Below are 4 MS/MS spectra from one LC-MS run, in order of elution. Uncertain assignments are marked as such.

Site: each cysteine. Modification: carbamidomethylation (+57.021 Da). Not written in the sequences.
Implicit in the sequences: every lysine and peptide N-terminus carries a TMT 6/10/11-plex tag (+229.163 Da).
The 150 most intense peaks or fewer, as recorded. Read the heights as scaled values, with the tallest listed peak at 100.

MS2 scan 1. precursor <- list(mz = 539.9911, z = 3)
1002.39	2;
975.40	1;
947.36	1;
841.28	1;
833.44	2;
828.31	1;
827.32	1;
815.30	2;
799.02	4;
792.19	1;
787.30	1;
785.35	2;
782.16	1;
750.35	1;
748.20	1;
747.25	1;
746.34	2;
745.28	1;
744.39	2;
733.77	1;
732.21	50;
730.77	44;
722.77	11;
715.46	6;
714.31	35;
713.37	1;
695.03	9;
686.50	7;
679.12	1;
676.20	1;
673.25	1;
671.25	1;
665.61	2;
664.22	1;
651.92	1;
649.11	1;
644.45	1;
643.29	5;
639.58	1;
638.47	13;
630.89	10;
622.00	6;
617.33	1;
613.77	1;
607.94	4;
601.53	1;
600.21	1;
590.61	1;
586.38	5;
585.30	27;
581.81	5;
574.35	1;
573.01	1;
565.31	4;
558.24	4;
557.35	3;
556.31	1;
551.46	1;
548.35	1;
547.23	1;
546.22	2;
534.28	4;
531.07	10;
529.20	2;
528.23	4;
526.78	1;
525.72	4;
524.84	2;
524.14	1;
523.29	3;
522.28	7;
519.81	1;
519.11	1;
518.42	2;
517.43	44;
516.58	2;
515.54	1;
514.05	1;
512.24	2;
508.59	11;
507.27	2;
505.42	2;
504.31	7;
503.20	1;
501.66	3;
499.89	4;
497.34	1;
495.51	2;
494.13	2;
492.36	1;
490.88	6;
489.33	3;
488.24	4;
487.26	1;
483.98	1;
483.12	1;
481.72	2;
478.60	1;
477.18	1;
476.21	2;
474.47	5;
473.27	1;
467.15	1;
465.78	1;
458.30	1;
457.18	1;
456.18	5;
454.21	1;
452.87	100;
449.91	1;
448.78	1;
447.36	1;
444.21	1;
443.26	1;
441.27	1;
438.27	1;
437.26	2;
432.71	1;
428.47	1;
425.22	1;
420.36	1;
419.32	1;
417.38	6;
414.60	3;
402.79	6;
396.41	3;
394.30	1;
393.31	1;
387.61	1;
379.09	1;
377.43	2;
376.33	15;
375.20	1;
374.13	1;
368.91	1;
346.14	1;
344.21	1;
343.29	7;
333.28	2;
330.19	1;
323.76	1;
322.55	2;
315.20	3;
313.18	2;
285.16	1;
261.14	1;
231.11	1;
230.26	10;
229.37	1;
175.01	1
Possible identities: unidentified

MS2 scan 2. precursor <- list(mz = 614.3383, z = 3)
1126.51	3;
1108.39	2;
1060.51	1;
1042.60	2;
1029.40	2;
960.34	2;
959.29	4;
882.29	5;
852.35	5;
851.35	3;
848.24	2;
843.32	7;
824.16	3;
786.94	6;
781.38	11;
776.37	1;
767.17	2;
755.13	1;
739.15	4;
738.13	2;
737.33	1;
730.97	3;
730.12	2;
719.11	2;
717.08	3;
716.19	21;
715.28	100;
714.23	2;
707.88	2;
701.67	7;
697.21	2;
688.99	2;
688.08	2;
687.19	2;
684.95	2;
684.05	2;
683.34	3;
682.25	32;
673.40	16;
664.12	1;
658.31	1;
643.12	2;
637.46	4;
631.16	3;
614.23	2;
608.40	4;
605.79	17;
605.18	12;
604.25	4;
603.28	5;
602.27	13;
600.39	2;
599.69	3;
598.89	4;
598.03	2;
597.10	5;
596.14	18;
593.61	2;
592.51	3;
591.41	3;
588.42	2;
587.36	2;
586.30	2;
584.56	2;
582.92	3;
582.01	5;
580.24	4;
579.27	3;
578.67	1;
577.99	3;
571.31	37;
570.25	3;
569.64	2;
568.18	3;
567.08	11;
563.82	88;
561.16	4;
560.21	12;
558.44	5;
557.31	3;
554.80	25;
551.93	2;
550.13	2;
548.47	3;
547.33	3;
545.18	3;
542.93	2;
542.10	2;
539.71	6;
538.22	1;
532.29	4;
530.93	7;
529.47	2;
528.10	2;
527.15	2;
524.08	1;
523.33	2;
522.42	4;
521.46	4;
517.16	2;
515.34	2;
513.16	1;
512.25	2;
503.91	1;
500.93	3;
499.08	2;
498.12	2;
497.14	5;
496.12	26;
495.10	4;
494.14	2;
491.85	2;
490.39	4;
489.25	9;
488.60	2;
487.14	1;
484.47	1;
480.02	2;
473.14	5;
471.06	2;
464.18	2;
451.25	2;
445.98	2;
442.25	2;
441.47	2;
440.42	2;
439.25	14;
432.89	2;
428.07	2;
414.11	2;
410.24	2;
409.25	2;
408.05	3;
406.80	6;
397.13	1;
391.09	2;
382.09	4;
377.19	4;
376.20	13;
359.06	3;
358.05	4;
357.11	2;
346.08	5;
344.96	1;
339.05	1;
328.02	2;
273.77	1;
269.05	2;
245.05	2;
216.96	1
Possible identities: {"SLDGIPFTVDAGGLIH": 0.99}
Matched intensity: 51%
Bonds covered: 10 of 15
Stretches of unproven order: S1-D3, P6-F7, G13-L14, I15-H16
Assignments: b5 715.28, y11 2+ 563.82, b9-H2O 2+ 571.31, y7 682.25, y5 496.12, y11-H2O 2+ 554.80, b5 isotope 716.19, b11 2+ 673.40, y4 439.25, b4 602.27, y8 781.38, y6 567.08, y9 882.29, y5 isotope 497.14, b4 isotope 603.28, y6 isotope 568.18, y7 isotope 683.34, y11 1126.51, b3 545.18, y2 269.05, y4 isotope 440.42

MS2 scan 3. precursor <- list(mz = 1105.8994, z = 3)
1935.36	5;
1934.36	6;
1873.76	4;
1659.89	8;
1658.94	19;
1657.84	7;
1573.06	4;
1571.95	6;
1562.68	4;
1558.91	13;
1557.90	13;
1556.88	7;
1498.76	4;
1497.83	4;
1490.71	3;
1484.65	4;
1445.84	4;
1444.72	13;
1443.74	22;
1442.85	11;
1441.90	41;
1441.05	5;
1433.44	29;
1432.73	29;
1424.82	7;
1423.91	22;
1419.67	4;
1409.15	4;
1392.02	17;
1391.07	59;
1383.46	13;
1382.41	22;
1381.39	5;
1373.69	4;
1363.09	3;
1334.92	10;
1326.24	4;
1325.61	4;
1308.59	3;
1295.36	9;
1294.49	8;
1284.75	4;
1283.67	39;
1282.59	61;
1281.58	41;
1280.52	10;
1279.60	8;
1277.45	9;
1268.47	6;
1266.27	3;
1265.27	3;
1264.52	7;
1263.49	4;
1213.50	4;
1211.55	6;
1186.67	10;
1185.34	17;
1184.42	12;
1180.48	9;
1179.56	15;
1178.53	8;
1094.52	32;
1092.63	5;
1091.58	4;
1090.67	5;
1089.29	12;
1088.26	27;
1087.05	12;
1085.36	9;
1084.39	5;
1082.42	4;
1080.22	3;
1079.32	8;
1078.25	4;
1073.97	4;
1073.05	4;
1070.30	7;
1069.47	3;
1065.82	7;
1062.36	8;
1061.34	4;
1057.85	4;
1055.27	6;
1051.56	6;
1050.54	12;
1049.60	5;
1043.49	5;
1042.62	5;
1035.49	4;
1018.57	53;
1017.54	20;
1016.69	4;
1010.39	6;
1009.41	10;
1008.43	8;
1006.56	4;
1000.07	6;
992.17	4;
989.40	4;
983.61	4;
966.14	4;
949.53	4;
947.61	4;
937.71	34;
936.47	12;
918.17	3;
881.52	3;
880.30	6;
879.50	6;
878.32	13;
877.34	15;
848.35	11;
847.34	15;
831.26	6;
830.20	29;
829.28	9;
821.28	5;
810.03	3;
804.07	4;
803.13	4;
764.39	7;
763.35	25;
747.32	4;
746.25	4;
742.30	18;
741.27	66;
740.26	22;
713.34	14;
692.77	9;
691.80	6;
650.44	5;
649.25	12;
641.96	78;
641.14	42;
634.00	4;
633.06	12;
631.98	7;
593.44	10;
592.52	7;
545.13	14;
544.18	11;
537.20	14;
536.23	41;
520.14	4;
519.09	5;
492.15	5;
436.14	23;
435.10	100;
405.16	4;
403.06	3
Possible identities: {"N[Deamidated]SLPVPVLETYNTCDTPPPLNNLTPYR": 0.40, "NSLPVPVLETYNTCDTPPPLN[Deamidated]NLTPYR": 0.40, "NSLPVPVLETYNTCDTPPPLNN[Deamidated]LTPYR": 0.10}
The doubt is over which residue is modified.
Assignments, assuming the first: y3 435.10, b5 741.27, b23 2+ 1391.07, y17 2+ 1018.57, y11 2+ or b10 2+ 641.14, y4 536.23, y11 1281.58, b7 937.71, b13 2+ 830.20, y6 763.35, y3 isotope 436.14, y13-H2O 2+ 740.26, b11 1443.74, b13 1658.94, b5 isotope 742.30, b9 1179.56, y7 877.34, y4 isotope 537.20, b3 545.13, b12 1557.90, b12 isotope 1558.91, b11 isotope 1444.72, b8 1050.54, y5 649.25, y10 1184.42, y9 2+ 544.18, b10 1280.52, b9 isotope 1180.48, b21 2+ 1277.45, y14 2+ 829.28, b13 isotope 1659.89, y14 1657.84, y6 isotope 764.39, b8 isotope 1051.56, y5 isotope 650.44, y13 1497.83, y13 isotope 1498.76

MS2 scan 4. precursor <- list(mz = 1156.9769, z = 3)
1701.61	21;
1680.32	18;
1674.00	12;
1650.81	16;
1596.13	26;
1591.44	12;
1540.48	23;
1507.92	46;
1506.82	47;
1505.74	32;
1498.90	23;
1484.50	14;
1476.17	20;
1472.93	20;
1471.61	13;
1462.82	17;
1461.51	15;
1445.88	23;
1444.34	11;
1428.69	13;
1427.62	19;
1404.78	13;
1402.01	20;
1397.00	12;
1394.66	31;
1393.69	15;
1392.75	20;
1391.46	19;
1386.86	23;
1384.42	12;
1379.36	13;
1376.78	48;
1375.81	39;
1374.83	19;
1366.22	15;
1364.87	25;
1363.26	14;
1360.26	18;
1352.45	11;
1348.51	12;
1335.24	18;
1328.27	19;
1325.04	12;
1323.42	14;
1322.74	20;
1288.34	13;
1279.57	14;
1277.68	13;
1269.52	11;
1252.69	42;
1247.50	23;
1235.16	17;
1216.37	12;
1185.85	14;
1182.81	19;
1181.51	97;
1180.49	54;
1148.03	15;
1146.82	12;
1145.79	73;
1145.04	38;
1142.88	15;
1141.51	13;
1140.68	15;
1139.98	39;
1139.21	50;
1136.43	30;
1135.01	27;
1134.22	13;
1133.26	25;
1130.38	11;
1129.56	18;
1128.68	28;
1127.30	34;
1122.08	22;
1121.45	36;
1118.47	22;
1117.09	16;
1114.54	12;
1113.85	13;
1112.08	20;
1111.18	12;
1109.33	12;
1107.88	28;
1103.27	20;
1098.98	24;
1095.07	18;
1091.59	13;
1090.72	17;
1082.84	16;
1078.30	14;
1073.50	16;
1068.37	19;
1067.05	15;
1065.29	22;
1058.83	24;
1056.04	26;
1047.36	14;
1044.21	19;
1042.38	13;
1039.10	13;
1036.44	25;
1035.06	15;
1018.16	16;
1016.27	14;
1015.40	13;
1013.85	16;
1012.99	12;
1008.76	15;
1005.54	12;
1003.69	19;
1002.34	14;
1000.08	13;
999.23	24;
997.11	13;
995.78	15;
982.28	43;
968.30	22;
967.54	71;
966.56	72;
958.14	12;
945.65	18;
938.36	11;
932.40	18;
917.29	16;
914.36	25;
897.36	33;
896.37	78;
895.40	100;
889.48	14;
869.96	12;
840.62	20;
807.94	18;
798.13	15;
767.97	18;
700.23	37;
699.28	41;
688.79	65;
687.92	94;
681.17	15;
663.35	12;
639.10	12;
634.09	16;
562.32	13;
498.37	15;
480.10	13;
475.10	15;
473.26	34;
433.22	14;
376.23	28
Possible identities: {"DGAPEPGLTLPDLPEQFSPPDVAPPLLVK as its M+1 isotope": 0.90}
Matched intensity: 18%
Bonds covered: 9 of 28
Stretches of unproven order: D1-A3, P4-E5, P6-D12, P14-S18, P19-V22, L26-V28
Assignments: y6 895.40, y11 2+ 687.92, y7 966.56, b10 or y9 1180.49, y16 2+ 982.28, b5 699.28, y19 2+ or b20 2+ 1145.04, b3 473.26, b13 1505.74, y1 376.23, b12 1392.75, y11 1374.83, b12 isotope 1393.69, y10 or b11 1277.68, b25 2+ 1384.42

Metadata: Sample organism: Homo sapiens. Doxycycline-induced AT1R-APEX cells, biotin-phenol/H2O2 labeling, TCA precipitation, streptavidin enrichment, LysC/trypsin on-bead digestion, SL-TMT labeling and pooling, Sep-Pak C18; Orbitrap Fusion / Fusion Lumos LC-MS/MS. The sample: material: cells (streptavidin-enriched proximity-labeled proteins); genotype: doxycycline-inducible AT1R-APEX overexpression; extract: biotin-streptavidin enrichment; method: TMT multiplexed labeling, Orbitrap. enzyme=trypsin. Spectra were acquired by CID fragmentation. Fragment m/z values are accurate only to about 0.5.